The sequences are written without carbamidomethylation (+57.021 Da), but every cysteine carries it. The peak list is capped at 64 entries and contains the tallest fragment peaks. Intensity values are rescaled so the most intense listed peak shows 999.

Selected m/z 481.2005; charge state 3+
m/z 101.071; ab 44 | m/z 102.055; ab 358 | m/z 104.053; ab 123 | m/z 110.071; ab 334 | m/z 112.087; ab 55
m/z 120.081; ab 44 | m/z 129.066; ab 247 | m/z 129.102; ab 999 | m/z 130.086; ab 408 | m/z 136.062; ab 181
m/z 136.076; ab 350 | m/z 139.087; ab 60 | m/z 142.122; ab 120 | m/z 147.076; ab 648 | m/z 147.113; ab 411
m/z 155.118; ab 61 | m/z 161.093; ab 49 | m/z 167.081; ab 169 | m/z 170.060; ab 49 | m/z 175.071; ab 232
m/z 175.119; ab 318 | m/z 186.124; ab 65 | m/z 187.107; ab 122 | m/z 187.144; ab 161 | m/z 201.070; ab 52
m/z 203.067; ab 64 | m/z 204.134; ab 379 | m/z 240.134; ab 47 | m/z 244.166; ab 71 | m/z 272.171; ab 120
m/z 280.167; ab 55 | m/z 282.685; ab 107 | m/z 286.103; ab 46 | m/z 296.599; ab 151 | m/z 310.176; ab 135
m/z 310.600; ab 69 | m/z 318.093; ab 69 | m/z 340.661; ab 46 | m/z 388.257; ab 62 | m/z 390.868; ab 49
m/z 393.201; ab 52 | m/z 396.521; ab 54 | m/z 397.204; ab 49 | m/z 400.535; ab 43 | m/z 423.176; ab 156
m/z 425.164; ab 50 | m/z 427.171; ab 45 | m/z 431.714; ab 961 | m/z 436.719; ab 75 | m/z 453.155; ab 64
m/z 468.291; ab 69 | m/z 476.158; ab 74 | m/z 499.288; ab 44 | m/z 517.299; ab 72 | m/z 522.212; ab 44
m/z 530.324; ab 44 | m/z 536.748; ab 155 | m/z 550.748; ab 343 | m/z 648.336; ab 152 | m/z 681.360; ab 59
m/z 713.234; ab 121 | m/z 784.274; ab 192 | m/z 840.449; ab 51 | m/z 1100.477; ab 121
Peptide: SSPS[+79.9663]MSHMEALGK
Estimated confidence: 90%
Theoretical neutral mass: 1440.5779 Da; Error: +1.3 ppm; Matched intensity: 47%; Bonds covered: 8 of 12; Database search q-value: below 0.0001; From protein: Calmodulin-regulated spectrin-associated protein 3 (CAMSAP3, Q9P1Y5); Position in protein: 379-391; Species: Homo sapiens; Residues whose order the peaks leave open: P3-M5, A10-L11
Assigned peaks:
147.113  y1 +K
204.134  y2 +G
388.257  y4 +AL
517.299  y5 +E
648.336  y6 +M
393.201  y7(2+) +H
436.719  y8(2+) +S
423.176  y11(3+) +PS[+79.9663]M
175.071  b2 +SS
129.102  y1-H2O
130.086  y1-NH3
186.124  y2-H2O
187.107  y2-NH3
499.288  y5-H2O
536.748  y10-H3PO4(2+)
147.076  a2
102.055  E immonium
104.053  M immonium
110.071  H immonium

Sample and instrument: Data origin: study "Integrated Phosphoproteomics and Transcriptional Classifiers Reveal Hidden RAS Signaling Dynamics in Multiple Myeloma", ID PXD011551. Species: Homo sapiens. Experimental condition: health: multiple myeloma; strain: AMO-1; extract: phosphopeptide enrichment (Fe3+-IMAC). For digestion, trypsin was used. Data were collected with HCD fragmentation on Q Exactive Plus.